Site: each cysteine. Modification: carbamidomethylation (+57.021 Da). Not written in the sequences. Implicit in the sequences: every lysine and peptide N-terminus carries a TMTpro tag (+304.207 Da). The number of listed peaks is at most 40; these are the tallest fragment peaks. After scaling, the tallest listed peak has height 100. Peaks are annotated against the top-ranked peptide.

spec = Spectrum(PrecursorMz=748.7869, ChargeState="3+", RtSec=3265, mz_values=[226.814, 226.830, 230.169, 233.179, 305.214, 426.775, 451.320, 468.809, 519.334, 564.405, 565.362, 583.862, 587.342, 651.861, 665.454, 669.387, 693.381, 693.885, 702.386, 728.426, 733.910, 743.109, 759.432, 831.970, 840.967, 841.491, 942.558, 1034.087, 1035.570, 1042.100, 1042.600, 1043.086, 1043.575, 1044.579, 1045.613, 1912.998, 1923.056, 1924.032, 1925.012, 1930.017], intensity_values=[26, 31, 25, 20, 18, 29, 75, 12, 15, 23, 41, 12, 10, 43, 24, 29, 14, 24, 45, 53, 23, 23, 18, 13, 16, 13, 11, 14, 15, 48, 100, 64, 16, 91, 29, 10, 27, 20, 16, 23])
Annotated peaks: {"305.21": "whole tag", "451.32": "y1", "468.81": "b3^2", "519.33": "b4^2", "564.41": "y2", "665.45": "y3", "669.39": "b7^2", "733.91": "b8^2", "743.11": "precursor-NH3^3", "831.97": "b10-H2O^2"}
Proposed peptides:
#1 KQATQGDELTIK [confident, 99%]
Chemical formula: C80[13C]21H173N19[15N]6O30
Calculated monoisotopic mass: 2243.3307 Da
Precursor mass error: +3.6 ppm
Order not shown by the fragments: K1-A3, Q5-D7

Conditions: The protease used was trypsin. For these measurements the instrument was Orbitrap Fusion Lumos.